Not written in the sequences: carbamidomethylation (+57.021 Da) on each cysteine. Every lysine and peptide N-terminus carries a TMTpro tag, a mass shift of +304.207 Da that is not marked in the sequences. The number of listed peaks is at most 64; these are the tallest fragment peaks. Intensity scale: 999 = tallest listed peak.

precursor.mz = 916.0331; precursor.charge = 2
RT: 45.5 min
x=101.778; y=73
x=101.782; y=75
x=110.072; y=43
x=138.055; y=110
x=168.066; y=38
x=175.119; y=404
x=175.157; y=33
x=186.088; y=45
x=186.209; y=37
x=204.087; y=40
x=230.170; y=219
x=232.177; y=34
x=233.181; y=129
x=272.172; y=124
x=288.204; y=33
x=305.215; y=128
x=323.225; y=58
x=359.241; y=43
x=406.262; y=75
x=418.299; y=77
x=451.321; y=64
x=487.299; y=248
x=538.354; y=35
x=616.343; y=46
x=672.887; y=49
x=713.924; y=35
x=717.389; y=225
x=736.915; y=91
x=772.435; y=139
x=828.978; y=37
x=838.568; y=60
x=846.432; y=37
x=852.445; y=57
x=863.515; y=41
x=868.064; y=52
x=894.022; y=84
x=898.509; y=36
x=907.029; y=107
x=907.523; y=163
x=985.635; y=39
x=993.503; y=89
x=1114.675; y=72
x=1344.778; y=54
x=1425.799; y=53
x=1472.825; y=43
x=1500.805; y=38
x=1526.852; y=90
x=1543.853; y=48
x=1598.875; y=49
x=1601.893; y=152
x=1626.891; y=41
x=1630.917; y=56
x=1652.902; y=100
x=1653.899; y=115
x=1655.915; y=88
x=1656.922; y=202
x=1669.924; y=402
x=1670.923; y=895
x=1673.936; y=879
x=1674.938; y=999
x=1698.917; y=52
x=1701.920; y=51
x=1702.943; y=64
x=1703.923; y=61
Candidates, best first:
  TKFETEQALR	firm
Precursor error: +1.1 ppm | Share of listed intensity explained: 28% | Observed mass: 1830.052 Da | Order taken from the database: none
Peak labels:
- y1+, 175.119
- y4+, 487.299
- y6+, 717.389
- p-NH3++, 907.523
- b8++, 772.435
- cleaved tag, 305.215
- p-H2O++, 907.029
- b7++, 736.915
- y8+, 993.503
- b1+, 406.262
- b4+, 1114.675
- b2+, 838.568
- b6+, 1344.778
- y9+, 1425.799
- b6++, 672.887
- b8+, 1543.853
- y5+, 616.343
- y3+, 359.241
- b7+, 1472.825
- b3+, 985.635
- y7+, 846.432
- b9++, 828.978
- y2+, 288.204

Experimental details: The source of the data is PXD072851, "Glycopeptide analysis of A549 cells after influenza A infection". Experimental condition: organism: Homo sapiens; influenza A virus; strain: A549; material: cells; fraction: F13. Digestion: trypsin. The technique used to fragment the peptides was HCD.